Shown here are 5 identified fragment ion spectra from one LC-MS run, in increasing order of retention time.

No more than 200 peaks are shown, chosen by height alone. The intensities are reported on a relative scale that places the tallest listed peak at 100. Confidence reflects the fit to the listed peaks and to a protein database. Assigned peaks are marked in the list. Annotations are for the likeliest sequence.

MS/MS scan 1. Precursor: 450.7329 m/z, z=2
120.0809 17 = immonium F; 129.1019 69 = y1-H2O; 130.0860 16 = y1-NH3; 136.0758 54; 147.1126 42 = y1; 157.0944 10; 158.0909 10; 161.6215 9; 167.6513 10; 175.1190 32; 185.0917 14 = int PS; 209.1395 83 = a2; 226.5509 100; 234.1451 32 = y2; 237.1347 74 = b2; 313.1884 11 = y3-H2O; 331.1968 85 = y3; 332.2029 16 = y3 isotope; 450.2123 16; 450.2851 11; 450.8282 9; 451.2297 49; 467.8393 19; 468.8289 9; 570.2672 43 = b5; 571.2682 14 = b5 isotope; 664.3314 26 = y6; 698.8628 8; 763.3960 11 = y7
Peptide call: HVFADPSK
Probability: 99%
Molecular formula: C41H61N11O12
Theoretical neutral mass: 899.4501 Da
Mass error: +1.3 ppm
Explained intensity: 62%

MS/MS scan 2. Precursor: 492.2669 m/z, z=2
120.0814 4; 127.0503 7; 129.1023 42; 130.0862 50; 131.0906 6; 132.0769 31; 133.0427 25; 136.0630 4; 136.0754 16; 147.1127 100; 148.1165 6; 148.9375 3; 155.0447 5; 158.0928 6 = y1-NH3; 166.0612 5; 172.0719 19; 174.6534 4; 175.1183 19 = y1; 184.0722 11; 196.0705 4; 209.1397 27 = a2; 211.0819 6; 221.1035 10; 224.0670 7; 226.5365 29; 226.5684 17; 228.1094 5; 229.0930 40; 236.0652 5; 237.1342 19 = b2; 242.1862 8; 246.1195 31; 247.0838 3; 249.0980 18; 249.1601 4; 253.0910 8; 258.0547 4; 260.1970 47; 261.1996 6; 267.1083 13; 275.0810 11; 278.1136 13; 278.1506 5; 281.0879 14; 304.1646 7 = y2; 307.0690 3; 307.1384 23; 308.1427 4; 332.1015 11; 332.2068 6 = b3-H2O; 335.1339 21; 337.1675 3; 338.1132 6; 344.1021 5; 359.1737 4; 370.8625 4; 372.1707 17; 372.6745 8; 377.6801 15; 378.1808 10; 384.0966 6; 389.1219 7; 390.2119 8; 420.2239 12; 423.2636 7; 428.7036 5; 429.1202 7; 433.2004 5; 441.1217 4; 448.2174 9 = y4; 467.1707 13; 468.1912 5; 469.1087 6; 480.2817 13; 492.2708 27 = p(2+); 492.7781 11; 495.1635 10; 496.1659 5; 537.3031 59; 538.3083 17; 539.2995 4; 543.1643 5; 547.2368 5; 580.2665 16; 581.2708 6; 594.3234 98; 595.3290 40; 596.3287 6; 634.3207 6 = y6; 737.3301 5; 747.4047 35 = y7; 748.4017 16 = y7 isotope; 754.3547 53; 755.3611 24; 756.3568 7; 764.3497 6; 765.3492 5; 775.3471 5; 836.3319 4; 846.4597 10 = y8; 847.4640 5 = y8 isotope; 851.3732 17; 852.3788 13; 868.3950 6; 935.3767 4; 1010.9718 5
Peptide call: HVLSVGSER
Probability: 90%
Molecular formula: C41H70N14O14
Theoretical neutral mass: 982.5196 Da
Mass error: -0.4 ppm
Explained intensity: 13%
Probably mixed in: GGNC[Carbamidomethyl]GGGYIK, charge 2, m/z 491.72; its peaks: 147.1127: y1, 229.0930: b3, 260.1970: y2, 423.2636: y3, 480.2817: y4, 537.3031: y5, 594.3234: y6, 754.3547: y7

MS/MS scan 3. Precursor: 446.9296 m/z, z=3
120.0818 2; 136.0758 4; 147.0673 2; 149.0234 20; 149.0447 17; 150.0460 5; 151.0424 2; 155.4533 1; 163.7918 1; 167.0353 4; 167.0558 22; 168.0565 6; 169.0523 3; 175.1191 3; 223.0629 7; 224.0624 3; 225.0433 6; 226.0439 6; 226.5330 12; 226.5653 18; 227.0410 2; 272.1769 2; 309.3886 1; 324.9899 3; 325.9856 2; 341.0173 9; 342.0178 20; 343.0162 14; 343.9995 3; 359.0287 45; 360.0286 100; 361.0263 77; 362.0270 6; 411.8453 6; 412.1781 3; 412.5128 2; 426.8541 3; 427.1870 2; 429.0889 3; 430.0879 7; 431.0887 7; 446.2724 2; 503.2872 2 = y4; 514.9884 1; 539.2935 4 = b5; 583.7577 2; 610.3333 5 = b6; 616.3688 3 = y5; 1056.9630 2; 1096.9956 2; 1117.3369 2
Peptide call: GRPLDAIIEQVK
Probability: 90%
Molecular formula: C59H103N17O18
Theoretical neutral mass: 1337.7667 Da
Mass error: +0.2 ppm
Explained intensity: 3%

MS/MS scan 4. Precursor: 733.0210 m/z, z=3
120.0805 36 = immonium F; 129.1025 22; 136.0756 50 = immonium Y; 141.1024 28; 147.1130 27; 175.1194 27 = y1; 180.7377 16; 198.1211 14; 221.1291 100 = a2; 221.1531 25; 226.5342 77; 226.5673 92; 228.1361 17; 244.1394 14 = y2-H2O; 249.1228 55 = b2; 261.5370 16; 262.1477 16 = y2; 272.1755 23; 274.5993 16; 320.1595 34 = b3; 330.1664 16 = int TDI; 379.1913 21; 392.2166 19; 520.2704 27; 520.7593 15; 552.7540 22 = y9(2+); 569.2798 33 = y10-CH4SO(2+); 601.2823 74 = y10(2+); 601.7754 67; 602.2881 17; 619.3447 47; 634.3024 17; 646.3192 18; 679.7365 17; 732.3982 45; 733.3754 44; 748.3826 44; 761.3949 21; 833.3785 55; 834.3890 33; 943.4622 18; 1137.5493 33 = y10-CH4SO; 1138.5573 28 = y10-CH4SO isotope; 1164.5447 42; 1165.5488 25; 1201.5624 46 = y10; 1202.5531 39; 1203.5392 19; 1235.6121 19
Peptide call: TFAATDIYLPPPM[Oxidation]EKDESR
Probability: 90%
Molecular formula: C97H149N23O33S
Theoretical neutral mass: 2196.0409 Da
Mass error: +0.1 ppm
Explained intensity: 36%

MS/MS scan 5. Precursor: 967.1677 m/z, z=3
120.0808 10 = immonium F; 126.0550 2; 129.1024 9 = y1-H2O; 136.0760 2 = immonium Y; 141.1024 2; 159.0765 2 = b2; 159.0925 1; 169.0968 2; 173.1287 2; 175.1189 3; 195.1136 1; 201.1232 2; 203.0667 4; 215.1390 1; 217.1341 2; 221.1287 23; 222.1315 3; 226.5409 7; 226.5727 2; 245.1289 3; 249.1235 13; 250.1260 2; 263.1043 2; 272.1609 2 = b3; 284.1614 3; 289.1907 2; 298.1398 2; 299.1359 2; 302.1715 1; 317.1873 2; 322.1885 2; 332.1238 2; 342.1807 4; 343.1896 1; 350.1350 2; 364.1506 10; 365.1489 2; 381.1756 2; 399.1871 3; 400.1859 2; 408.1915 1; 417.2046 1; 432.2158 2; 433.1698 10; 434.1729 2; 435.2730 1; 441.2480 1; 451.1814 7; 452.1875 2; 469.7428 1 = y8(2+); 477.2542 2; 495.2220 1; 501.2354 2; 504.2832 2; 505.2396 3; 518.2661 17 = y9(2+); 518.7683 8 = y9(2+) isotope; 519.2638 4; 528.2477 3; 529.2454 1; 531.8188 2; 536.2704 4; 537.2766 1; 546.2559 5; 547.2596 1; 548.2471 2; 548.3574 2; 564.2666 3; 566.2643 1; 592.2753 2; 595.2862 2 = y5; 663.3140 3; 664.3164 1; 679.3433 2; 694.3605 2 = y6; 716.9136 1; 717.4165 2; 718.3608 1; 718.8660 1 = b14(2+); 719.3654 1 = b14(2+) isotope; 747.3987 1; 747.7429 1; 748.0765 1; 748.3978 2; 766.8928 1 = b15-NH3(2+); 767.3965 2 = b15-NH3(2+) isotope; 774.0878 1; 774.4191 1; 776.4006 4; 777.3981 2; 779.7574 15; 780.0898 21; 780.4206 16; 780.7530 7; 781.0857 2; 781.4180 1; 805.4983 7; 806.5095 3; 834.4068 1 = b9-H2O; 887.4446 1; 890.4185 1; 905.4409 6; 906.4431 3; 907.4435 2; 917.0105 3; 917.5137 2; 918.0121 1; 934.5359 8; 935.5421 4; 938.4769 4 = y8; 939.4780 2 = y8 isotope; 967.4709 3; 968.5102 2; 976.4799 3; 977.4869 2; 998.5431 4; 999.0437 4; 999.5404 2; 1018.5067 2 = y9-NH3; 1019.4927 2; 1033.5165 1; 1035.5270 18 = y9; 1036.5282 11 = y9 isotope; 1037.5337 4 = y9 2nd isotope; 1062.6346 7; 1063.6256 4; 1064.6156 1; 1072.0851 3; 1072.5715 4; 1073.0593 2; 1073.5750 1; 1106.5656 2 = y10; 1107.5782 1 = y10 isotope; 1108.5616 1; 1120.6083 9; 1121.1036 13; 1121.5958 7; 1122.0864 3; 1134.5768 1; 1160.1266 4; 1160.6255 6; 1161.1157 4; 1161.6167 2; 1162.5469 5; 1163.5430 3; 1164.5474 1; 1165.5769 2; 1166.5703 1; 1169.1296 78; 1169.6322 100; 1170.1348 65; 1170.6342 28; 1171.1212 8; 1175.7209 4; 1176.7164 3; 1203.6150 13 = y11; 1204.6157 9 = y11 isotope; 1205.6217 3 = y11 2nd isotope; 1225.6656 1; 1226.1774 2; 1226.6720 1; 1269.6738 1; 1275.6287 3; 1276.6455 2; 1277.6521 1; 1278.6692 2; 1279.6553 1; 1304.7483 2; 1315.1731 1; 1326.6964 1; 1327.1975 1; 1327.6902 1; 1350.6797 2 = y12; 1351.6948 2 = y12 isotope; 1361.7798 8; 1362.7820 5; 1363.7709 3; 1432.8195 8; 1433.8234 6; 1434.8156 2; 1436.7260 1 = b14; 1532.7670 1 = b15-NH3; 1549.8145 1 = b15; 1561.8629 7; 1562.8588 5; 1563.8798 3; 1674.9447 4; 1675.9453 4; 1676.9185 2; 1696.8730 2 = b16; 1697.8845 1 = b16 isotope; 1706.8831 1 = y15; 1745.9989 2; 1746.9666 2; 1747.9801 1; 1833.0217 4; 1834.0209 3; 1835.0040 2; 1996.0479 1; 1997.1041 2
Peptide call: TGIGSATTYELVKDLFPAPPFVNYGNK
Probability: 90%
Molecular formula: C135H203N31O40
Theoretical neutral mass: 2898.4804 Da
Mass error: +0.3 ppm
Explained intensity: 15%

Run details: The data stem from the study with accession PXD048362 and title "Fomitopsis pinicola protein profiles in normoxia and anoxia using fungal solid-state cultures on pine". Organism: Fomitopsis pinicola. The digestion used trypsin. These spectra were measured on Orbitrap Exploris 480.